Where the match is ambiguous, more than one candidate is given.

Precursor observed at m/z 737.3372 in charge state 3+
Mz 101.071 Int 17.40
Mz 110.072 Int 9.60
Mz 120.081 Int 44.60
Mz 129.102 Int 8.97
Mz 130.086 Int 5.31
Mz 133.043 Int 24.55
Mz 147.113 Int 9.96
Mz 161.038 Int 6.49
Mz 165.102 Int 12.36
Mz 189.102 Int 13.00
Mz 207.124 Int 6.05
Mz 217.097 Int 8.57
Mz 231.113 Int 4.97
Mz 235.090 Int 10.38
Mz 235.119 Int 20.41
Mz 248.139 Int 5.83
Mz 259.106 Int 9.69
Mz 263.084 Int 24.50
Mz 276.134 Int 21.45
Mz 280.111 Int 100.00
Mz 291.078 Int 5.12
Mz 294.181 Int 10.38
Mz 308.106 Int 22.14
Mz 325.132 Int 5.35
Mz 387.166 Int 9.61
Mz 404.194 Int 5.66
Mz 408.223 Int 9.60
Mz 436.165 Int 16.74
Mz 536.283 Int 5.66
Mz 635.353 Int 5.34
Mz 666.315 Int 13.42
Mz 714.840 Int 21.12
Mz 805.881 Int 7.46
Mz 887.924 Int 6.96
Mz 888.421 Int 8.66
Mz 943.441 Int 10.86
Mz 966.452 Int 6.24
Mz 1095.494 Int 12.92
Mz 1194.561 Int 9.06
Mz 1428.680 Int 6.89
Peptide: C[Carbamidomethyl]FQFQAPHVESDEVQNFK
Confidence: firm
Modifications: carbamidomethylation on C1; Matched intensity: 80%; Measured neutral mass: 2208.990 Da
What each peak is:
immonium Q 101.071
immonium H 110.072
immonium F 120.081
y1-H2O 129.102
y1-NH3 130.086
a1 133.043
y1 147.113
internal PH-CO 207.124
internal PH 235.119
internal FQ-CO 248.139
internal FQ 276.134
a2 280.111
y2 294.181
b2 308.106
internal QFQ 404.194
y3 408.223
b3 436.165
y4 536.283
y5 635.353
y11++ 666.315
y12++ 714.840
y14-NH3++ 805.881
y15++ 887.924
y15++ isotope 888.421
y16-NH3++ 943.441
y8 966.452
y9 1095.494
y10 1194.561
y12 1428.680

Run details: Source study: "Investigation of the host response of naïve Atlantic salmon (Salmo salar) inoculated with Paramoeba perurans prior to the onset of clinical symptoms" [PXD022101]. Source organism: Salmo salar. Sample conditions: material: blood serum. Enzymatic digestion was performed using trypsin. MS/MS on Q Exactive, fragmentation by HCD.